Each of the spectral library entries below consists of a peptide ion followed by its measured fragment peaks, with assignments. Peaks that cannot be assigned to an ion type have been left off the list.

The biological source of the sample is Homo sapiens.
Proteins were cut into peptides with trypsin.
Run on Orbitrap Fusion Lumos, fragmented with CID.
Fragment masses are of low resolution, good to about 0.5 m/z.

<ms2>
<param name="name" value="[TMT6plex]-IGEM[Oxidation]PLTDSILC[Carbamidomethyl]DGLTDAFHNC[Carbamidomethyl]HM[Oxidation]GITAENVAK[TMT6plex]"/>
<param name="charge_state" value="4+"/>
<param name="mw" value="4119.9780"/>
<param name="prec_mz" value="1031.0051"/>
<mz_array>447.36 546.36 676.35 789.53 860.42 902.98 961.58 987.68 997.72 1080.97 1171.56 1273.85 1302.81 1353.91 1410.46</mz_array>
<intensity_array>78 39 70 55 43 52 88 50 52 48 58 51 46 100 69</intensity_array>
<assignment>"y2" "y3" "b4" "y5" "y6" "y22^3" "y7" "y15^2 or b7" "b24^3" "y17^2" "b9-H2O" "y21^2 or b21^2" "b10" "y22^2 or b22^2" "y23^2"</assignment>
</ms2>
Conf.: high

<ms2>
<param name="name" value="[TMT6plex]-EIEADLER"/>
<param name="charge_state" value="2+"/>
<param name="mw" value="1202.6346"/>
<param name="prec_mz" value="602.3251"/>
<mz_array>175.13 304.20 331.24 359.18 400.22 417.25 444.30 472.33 573.35 593.33 672.40 732.37 787.45 845.44 900.52 1029.62</mz_array>
<intensity_array>5 1 3 11 2 71 2 9 6 7 6 5 100 11 11 23</intensity_array>
<assignment>"y1" "y2" "a1" "b1" "y3-NH3" "y3" "a2" "b2" "a3" "p-H2O^2" "b4" "y6" "b5" "y7" "b6" "b7"</assignment>
</ms2>
Conf.: high